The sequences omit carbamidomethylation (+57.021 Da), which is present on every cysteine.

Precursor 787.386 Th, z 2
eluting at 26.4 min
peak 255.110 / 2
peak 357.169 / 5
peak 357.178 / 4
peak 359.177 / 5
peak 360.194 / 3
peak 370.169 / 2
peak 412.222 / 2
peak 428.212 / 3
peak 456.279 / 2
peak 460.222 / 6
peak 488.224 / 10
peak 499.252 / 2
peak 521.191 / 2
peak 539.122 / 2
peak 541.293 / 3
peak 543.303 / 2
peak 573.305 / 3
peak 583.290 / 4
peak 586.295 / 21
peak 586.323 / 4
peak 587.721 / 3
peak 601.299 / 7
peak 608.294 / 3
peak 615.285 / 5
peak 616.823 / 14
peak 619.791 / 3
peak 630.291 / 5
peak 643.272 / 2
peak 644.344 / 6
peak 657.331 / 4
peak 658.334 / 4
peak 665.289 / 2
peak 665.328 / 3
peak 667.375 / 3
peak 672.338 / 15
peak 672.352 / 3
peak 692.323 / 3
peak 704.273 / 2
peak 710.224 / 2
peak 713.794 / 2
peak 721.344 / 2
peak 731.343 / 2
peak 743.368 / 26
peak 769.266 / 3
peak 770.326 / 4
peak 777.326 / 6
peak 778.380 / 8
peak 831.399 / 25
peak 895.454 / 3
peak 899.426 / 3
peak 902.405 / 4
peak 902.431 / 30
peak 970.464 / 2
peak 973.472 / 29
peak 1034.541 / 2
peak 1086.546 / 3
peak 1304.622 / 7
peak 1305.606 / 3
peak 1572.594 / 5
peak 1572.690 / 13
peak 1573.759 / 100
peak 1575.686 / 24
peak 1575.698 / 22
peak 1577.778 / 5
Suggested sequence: LMGGELAASSAPEGGAR - 0.99
Modifications: none; Chemical formula: C64H108N20O24S; Calculated monoisotopic mass: 1572.7566 Da; Protein match: histidine kinase (CCNA_01777, A0A0H3C7D7); Protein positions: 396-412; Residues the ladder does not order: L1-M2, P12-E13, G14-R17
Fragment assignments: y4 360.19, y6 586.30, y7 657.33, y9 831.40, y10 902.43, y11 973.47, y12 1086.55, y13++ 608.29, y15++ 665.33, b4 359.18, b5 488.22, b6 601.30, b7 672.34, b8 743.37, b6-H2O 583.29, b10-H2O 899.43, b11-H2O 970.46, a5 460.22, a6 573.31, a7 644.34, p-H2O++ 778.38, p 1573.76, int. GGEL 357.18

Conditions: Sample source (organism): Caulobacter vibrioides NA1000. Enzyme: trypsin. The peptides were measured on timsTOF Pro.